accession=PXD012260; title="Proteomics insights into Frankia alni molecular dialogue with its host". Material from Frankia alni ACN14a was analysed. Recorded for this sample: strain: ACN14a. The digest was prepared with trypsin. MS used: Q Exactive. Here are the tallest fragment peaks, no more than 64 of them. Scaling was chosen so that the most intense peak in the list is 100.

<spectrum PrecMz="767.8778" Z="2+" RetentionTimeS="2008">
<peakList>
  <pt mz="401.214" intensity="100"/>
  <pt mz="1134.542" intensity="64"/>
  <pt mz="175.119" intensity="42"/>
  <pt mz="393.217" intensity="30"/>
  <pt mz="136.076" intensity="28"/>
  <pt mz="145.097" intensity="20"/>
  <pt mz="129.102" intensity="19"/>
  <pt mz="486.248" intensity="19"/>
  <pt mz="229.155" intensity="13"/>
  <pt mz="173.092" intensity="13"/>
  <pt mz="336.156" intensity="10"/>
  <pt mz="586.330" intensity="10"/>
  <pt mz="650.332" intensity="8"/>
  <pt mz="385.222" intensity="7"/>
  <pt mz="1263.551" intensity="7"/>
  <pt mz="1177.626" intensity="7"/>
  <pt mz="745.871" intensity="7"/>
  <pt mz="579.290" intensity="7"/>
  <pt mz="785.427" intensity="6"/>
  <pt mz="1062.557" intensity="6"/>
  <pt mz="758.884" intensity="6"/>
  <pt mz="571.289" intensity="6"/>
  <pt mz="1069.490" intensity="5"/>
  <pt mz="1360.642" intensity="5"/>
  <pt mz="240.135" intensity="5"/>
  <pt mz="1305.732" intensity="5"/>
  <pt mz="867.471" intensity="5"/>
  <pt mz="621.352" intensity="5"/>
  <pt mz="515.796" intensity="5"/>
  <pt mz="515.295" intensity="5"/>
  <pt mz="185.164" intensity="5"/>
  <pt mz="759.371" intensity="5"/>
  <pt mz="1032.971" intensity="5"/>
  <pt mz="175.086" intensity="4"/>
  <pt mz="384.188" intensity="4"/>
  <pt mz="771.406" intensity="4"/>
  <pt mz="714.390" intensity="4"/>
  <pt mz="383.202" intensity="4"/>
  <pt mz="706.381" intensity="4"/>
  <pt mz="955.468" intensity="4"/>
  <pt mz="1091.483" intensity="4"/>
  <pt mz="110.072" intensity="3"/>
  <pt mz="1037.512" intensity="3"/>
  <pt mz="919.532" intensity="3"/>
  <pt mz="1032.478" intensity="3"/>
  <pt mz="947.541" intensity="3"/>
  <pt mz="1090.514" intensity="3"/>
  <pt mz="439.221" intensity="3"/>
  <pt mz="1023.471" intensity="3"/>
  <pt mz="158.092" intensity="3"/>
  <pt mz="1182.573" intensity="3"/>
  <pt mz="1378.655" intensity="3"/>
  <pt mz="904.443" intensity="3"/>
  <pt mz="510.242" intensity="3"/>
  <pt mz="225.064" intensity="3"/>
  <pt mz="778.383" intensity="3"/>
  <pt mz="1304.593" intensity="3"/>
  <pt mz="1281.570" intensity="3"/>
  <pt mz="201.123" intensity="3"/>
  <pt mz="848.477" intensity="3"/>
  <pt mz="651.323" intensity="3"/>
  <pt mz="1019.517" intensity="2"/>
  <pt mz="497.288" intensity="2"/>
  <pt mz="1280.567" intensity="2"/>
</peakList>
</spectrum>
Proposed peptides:
  TAYLDADIRDPER, 0.50
  TAYLDADLRDPER, 0.50
Fragment assignments for the first candidate: 175.119 is y1 | 401.214 is y3 | 785.427 is y6 | 393.217 is y6^2+ | 486.248 is y8^2+ | 173.092 is b2 | 336.156 is b3 | 1019.517 is b9 | 1134.542 is b10 | 1360.642 is b12 | 158.092 is y1-NH3 | 383.202 is y3-H2O | 384.188 is y3-NH3 | 1069.490 is y9-NH3 | 1182.573 is y10-NH3 | 145.097 is a2 | 759.371 is parent-NH3^2+ | 385.222 is DIR internal | 136.076 is imm. Y